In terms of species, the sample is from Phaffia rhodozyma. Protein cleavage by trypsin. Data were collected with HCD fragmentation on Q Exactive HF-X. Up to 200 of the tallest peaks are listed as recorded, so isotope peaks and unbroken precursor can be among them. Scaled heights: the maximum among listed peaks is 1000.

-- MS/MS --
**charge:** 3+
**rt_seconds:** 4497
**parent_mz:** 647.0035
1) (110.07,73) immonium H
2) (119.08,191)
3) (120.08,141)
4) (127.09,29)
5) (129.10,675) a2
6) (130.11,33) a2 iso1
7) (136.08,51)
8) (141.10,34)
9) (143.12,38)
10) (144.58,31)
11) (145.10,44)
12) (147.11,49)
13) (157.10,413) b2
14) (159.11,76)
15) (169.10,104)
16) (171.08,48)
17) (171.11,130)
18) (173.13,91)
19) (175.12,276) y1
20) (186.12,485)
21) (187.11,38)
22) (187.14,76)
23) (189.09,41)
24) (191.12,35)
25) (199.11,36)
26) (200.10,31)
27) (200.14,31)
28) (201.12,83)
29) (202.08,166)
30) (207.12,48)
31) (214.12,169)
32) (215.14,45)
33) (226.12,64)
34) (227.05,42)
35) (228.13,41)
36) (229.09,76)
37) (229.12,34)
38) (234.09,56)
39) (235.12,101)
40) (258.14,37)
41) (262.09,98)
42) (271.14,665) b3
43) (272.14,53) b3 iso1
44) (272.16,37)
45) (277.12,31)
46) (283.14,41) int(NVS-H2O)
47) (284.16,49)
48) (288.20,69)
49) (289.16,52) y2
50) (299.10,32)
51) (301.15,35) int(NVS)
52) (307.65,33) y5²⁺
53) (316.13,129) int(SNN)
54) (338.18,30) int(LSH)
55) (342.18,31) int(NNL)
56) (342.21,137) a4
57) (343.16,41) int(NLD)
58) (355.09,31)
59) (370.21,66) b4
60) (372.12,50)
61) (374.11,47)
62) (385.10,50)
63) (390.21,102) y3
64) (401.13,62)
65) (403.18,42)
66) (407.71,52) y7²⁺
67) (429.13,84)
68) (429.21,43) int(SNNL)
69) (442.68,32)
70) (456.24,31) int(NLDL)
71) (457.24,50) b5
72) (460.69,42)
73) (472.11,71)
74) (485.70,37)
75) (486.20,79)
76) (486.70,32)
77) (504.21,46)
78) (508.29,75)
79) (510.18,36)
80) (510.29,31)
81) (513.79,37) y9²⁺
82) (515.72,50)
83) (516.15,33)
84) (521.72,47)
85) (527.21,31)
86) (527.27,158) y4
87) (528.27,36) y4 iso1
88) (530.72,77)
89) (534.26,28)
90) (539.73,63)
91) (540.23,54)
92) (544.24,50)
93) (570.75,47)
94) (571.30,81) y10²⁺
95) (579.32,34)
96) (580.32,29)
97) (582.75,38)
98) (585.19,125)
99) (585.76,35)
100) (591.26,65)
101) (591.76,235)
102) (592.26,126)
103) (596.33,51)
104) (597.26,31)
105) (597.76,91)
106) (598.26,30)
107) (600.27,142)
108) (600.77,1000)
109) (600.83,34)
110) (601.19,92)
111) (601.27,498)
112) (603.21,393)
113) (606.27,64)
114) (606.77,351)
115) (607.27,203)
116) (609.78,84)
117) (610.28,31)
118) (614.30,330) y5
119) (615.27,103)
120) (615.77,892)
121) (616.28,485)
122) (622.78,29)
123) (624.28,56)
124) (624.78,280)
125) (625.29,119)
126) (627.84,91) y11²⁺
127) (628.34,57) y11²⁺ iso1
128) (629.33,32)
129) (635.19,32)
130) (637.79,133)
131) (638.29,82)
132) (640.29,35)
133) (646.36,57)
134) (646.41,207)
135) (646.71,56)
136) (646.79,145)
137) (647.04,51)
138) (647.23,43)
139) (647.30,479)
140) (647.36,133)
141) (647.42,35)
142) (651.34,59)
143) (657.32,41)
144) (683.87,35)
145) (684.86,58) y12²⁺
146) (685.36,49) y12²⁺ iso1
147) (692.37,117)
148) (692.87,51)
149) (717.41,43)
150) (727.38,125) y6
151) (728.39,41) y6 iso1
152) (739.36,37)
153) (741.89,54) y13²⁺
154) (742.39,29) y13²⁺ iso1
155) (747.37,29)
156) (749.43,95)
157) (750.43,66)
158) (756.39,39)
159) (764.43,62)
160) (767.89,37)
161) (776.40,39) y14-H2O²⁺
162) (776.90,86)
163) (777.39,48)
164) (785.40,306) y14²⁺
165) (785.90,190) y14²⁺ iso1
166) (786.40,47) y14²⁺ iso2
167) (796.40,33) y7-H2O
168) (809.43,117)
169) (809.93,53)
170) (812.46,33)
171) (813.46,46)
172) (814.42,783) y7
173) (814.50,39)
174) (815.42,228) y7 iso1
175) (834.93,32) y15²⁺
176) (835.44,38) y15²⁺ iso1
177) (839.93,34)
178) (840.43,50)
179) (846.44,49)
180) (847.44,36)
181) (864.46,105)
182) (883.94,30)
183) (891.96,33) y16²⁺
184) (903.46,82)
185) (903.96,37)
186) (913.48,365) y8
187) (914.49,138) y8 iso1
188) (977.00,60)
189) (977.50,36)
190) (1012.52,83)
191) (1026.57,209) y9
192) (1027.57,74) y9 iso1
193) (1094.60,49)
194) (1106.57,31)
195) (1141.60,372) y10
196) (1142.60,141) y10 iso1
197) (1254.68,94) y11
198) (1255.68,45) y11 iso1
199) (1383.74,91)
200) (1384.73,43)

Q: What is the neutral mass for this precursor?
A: The m/z less the proton mass (1.00728), all multiplied by 3, is 1937.989 Da.

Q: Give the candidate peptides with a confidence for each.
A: GVNVSNNLDLVSLSHTNR (high)

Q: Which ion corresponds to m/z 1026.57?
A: The peak at m/z 1026.57 is the ion y9, which here means the last 9 residues (LVSLSHTNR), charge 1+.

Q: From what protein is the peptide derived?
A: Sulfide:quinone oxidoreductase, mitochondrial (A0A0F7SFF2), residues 243 to 260.

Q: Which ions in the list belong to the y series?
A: y1, y2, y3, y4, y5, y6, y7, y8, y9, y10, y11, y12, y13, y14, y15 and y16.